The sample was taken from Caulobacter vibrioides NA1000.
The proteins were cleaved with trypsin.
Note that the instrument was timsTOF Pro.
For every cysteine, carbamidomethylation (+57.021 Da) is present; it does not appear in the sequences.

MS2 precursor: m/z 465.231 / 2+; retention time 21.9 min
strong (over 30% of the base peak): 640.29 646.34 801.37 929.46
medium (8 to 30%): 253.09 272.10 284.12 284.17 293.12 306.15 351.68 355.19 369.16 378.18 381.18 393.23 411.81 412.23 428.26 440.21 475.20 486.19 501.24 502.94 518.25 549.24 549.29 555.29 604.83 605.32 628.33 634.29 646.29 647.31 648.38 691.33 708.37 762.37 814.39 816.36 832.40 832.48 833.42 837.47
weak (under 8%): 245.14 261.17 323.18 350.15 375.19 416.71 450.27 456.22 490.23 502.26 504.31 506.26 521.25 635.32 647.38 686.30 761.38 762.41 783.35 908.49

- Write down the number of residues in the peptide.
  A total of 9 residues.

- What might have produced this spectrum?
  PADPHAGHK
Match confidence: high

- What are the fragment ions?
  284.17 = y2+, 412.23 = y4+, 549.29 = y5+, 646.34 = y6+, 761.38 = y7+, 832.40 = y8+, 416.71 = y8++, 284.12 = b3+, 381.18 = b4+, 518.25 = b5+, 646.29 = b7+, 783.35 = b8+, 323.18 = y3-H2O+, 814.39 = y8-H2O+, 929.46 = precursor+, 350.15 = DPH internal